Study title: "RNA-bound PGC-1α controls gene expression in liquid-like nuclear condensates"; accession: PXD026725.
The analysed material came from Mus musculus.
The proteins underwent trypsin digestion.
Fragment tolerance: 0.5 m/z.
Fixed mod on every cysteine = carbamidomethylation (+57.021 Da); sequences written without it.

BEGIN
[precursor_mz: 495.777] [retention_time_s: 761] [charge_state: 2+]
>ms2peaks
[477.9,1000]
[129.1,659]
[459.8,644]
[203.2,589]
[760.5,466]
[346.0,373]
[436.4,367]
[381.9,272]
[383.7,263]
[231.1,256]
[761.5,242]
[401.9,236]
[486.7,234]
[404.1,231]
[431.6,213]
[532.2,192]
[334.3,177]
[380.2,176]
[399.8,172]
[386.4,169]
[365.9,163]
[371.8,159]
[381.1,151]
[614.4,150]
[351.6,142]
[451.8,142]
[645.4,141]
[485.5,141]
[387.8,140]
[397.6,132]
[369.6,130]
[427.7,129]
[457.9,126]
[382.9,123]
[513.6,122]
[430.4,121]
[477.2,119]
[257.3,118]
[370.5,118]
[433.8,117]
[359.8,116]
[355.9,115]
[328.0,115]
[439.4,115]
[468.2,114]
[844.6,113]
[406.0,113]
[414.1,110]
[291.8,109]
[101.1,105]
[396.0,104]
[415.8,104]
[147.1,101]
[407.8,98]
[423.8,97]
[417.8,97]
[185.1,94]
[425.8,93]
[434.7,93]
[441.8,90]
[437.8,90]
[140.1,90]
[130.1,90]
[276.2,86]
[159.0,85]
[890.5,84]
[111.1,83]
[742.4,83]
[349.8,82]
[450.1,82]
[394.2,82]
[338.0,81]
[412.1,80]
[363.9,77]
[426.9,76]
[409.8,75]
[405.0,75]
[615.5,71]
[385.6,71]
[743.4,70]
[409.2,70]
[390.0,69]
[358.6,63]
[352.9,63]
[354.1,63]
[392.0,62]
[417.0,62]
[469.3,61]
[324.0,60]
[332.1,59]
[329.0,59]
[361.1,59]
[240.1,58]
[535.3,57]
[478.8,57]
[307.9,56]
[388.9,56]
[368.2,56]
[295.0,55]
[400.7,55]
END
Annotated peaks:
147.1 y1
276.2 y2
404.1 y3
532.2 y4
645.4 y5
760.5 y6
231.1 b2
346.0 b3
129.1 y1-H2O
436.4 y7-H2O²⁺
328.0 b3-H2O
203.2 a2
486.7 parent-H2O²⁺
405.0 y3 M+1
761.5 y6 M+1
Best match: TEDIKKEK
Estimated probability: 99%
Modifications: none | Chemical formula: C42H75N11O16 | Intensity explained: 28% | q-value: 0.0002 | Observed mass: 989.539 Da | Residues whose order the peaks leave open: T1-E2